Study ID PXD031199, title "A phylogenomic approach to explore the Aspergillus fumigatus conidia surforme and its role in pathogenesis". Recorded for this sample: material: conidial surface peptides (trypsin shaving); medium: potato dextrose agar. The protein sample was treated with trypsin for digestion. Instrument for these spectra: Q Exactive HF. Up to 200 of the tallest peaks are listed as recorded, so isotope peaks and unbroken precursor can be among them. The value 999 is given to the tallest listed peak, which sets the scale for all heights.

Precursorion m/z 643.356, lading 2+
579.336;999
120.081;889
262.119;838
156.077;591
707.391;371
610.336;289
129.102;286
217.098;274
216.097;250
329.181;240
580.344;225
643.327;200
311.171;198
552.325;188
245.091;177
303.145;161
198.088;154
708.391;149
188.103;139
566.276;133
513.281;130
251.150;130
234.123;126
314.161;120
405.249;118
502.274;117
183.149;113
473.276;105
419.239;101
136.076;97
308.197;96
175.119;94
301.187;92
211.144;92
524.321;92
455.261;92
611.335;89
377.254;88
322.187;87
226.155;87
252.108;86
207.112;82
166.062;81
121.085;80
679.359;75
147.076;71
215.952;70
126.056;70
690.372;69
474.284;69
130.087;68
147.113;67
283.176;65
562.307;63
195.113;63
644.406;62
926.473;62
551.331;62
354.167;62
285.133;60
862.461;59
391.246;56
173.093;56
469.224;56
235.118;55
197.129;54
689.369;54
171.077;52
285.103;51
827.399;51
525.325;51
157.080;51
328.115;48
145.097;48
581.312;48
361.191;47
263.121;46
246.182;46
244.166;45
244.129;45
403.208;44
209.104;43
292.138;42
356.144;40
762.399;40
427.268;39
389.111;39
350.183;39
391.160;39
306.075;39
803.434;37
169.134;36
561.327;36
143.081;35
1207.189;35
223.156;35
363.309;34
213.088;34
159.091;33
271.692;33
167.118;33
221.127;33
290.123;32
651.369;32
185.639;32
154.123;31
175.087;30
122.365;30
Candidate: NTIIHPPPIFH
Confidence: 99%
Monoisotopic mass: 1284.6979 Da | Share of listed intensity explained: 49% | Protein: GPI anchored protein, putative (AFUA_4G09600, Q4WPK6) | Specificity: one end was not made by the enzyme | Order taken from the database: N1-T2, I4-H5, P8-I9
Ion assignments: Imm-F 120.08, Imm-F isotope 121.09, y1 156.08, y1 isotope 157.08, int PP-CO 167.12, int PI-CO 183.15, a2 188.10, int PP 195.11, b2-H2O 198.09, int PI 211.14, b2 216.10, int IH-CO 223.16, int HP 235.12, int IH 251.15, y2-H2O 285.13, a3 301.19, y2 303.15, int PPI 308.20, b3-H2O 311.17, b3 329.18, int PPPI 405.25, y4 513.28, a5 551.33, b5-NH3 562.31, b5 579.34, b5 isotope 580.34, y5 610.34, y5 isotope 611.34, y6 707.39, y6 isotope 708.39